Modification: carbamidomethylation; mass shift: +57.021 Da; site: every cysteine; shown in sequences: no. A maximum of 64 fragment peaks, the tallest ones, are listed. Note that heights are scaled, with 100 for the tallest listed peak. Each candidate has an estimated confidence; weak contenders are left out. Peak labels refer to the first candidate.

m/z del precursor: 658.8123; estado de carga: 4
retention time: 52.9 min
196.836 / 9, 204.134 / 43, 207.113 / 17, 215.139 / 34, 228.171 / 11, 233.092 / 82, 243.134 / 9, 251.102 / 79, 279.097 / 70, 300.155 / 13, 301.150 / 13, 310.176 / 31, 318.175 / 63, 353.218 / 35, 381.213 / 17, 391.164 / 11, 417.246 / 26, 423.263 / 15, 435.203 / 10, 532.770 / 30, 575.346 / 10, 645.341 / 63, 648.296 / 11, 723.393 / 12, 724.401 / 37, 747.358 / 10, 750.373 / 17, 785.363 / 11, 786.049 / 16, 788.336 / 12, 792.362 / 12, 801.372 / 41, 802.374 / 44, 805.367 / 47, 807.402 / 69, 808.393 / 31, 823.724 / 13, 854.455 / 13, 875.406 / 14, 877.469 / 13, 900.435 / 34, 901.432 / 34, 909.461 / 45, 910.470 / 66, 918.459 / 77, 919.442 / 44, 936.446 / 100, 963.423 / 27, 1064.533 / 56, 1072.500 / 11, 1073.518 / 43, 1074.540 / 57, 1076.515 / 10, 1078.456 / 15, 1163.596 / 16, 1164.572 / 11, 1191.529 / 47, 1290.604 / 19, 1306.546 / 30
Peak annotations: 204.134 (y2), 318.175 (y3), 417.246 (y4), 750.373 (y7), 807.402 (y8), 936.446 (y9), 1064.533 (y10), 532.770 (y10++), 1163.596 (y11), 823.724 (y23+++), 279.097 (b2), 301.150 (y3-NH3), 1074.540 (y20-H2O++), 251.102 (a2)
Best hit: YDSTQGRFDGNVEVKEGGFEVNGK
Conf.: 0.90
Not ruled out: none
Mods: none | Calculated mass: 2631.2201 Da | Precursor error: -0.0 ppm | Matched intensity: 35% | Cleavages seen: 10 of 23 | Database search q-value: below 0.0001 | Protein match: Glyceraldehyde-3-phosphate dehydrogenase (gapC, Q8DVV3) | Species: Streptococcus mutans | Observed mass: 2631.220 Da

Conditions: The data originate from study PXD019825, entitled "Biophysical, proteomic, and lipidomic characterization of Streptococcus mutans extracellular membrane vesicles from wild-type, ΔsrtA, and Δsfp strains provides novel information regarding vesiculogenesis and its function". Species of origin: Streptococcus mutans serotype C. Sample conditions: material: cytoplasmic membrane; medium: Terleckyj defined medium; genotype: sfp deletion. Digestion protease: trypsin. Source instrument: Q Exactive HF.